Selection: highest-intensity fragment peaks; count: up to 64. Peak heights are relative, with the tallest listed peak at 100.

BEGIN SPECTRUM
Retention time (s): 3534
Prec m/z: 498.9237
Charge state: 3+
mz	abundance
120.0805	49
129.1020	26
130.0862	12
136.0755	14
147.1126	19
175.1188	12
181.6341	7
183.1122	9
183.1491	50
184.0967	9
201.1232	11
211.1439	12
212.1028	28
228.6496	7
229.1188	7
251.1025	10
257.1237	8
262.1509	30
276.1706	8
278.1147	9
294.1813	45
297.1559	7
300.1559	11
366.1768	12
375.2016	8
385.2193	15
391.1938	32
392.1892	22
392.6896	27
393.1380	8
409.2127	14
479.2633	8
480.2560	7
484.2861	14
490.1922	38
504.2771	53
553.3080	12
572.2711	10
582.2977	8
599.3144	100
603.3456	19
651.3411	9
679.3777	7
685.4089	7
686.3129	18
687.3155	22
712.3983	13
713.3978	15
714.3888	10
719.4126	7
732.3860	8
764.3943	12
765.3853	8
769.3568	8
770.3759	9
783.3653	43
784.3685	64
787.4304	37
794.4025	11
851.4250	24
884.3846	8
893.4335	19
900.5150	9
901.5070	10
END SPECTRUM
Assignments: y1 +K 147.1126, y2 +F 294.1813, y4 +YD 572.2711, y5 +N 686.3129, y6 +P 783.3653, y6 2+ 392.1892, b4 385.2193, b5 +V 484.2861, b6 +D 599.3144, b7 +I 712.3983, y1-H2O 129.1020, y1-NH3 130.0862, y2-H2O 276.1706, y3-H2O 391.1938, b3-NH3 297.1559, internal GQA 257.1237, internal NYD 393.1380, internal PNYD 490.1922, F immonium 120.0805, Y immonium 136.0755
First choice: KGQAVDIPNYDFK (almost certain)
Calculated monoisotopic mass: 1493.7514 Da
Matched intensity: 42%
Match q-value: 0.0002
Neutral mass: 1493.749 Da

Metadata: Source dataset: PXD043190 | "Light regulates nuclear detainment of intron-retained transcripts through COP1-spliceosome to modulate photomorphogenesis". The sample is from Arabidopsis thaliana. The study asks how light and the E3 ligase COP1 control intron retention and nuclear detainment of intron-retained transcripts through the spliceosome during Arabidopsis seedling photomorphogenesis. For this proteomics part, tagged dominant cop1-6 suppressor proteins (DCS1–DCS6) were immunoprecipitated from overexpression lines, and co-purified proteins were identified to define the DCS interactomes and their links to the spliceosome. The sample: genotype: DCS3 overexpression (HA tag); treatment: immunoprecipitation bait DCS3 (HA tag). Protein digestion was performed with trypsin. The spectra come from Orbitrap Fusion, and fragmentation was by HCD.